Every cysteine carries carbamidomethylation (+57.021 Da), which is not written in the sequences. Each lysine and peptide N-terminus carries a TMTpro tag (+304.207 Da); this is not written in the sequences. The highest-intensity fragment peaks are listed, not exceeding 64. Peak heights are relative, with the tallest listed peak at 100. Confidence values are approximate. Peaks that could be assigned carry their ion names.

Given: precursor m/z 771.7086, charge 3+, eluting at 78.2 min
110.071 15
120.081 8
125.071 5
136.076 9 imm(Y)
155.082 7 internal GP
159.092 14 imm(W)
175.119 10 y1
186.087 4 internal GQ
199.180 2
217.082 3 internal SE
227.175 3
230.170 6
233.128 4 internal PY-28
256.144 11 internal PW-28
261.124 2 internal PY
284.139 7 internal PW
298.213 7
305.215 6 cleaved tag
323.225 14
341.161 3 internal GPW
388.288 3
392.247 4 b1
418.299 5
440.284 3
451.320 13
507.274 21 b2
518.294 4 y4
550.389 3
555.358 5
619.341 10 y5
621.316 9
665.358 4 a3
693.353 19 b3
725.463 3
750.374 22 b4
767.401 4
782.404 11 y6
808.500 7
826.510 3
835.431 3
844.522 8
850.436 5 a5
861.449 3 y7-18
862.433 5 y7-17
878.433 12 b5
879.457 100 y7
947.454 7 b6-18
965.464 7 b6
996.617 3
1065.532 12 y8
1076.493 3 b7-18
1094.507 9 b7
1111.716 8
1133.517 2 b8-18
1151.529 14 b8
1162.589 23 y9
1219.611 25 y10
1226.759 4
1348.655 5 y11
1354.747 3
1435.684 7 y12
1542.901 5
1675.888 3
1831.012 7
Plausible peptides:
1) SDWGQSEGPWPYTTLER | 99%
Modified residues: only the fixed ones; Formula: C98[13C]7H150N24[15N]2O33; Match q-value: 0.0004; Observed mass: 2312.104 Da

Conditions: Biological source: Rattus norvegicus. Conditions of this sample: material: hippocampus; time: young adult (8 weeks old at start); tmt mix: ethanol gavage and water gavage rats; fraction: 20. Enzyme used for proteolysis: trypsin. The experiment used Q Exactive HF as its mass spectrometer.